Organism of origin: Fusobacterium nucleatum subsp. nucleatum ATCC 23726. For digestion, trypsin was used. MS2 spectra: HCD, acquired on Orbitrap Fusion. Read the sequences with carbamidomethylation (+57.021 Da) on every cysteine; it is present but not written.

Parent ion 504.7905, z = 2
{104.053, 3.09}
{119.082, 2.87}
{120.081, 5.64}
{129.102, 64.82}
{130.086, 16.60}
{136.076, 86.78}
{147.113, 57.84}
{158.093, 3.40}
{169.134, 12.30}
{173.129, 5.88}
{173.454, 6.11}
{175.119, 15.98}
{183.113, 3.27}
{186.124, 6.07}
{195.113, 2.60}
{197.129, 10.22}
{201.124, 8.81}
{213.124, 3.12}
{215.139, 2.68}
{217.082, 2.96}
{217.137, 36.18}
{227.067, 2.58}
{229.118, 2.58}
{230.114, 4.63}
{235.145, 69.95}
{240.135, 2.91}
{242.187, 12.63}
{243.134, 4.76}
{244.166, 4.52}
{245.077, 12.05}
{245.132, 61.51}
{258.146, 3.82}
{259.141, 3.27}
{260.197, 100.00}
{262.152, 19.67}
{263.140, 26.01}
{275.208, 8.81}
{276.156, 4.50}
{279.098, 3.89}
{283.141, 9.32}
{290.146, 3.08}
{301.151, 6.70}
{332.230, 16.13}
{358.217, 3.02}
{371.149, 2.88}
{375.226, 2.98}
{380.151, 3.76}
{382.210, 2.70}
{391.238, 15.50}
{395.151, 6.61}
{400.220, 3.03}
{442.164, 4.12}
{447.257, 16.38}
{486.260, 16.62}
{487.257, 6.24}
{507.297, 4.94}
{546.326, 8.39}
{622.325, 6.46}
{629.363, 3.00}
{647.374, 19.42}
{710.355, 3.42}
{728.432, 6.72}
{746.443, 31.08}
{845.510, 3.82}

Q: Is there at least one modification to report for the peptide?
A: Yes. Mods: deamidation on N6.

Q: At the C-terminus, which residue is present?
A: K, that is, lysine.

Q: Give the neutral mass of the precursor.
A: In daltons, 1007.566, from (m/z − 1.00728) × 2.

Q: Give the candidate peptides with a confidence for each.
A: YVVTVN(deam)GKK
Est. probability: 99%

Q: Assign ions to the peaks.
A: 147.11 -> y1; 275.21 -> y2; 332.23 -> y3; 447.26 -> y4; 546.33 -> y5; 647.37 -> y6; 746.44 -> y7; 845.51 -> y8; 263.14 -> b2; 129.10 -> y1-H2O; 130.09 -> y1-NH3; 629.36 -> y6-H2O; 728.43 -> y7-H2O; 245.13 -> b2-H2O; 235.15 -> a2; 173.13 -> internal VT-CO; 183.11 -> internal VT-H2O; 186.12 -> internal GK; 201.12 -> internal VT; 301.15 -> internal N(deam)GK; 400.22 -> internal VN(deam)GK; 136.08 -> imm Y

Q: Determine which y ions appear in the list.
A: y1, y2, y3, y4, y5, y6, y7 and y8.

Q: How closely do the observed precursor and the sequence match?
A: The computed m/z is 504.7898; the error is therefore +1.3 ppm.

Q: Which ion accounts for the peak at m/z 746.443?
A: The peak at m/z 746.443 belongs to y7, i.e. the last 7 residues (VTVNGKK), charge 1+.

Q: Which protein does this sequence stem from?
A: Putative glutaconyl-CoA decarboxylase subunit gamma (HMPREF0397_0762, D5RC27), residues 3 to 11.